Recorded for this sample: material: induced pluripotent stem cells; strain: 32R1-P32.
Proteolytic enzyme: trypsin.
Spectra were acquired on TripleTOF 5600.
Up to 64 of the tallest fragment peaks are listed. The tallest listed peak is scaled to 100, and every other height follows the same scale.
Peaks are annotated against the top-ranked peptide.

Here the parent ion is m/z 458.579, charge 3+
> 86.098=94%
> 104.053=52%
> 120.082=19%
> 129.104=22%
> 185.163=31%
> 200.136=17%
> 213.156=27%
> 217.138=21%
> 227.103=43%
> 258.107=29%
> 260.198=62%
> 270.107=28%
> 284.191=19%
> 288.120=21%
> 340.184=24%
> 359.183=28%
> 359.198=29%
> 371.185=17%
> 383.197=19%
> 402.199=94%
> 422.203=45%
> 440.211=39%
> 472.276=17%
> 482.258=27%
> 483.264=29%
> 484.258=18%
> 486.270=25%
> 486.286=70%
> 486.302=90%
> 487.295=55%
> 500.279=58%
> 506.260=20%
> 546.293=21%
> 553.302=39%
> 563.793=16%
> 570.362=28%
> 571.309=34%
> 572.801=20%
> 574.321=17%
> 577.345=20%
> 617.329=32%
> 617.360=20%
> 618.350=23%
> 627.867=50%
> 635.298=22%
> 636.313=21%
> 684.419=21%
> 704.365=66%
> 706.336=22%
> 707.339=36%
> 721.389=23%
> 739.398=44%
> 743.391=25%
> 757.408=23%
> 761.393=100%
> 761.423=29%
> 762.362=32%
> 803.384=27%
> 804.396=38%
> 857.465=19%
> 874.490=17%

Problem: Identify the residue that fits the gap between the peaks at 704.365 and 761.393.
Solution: Observed 57.028, residue mass 57.021, matched to glycine (G).

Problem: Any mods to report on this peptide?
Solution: Modifications to report: none.

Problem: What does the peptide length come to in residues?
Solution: Residue count: 13.

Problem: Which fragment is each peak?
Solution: 260.20 y2, 486.29 y4, 617.33 y5, 704.37 y6, 761.39 y7, 213.16 b2, 284.19 b3, 500.28 b5, 757.41 b8, 482.26 b5-H2O, 739.40 b8-H2O, 185.16 a2, 472.28 a5, 270.11 internal ASE-H2O, 288.12 internal ASE, 340.18 internal PEL, 86.10 Imm-L/I, 104.05 Imm-M

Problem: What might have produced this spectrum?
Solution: VIASELGSMPELK
Certainty: secure

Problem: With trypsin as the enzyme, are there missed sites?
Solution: Missed sites: 0.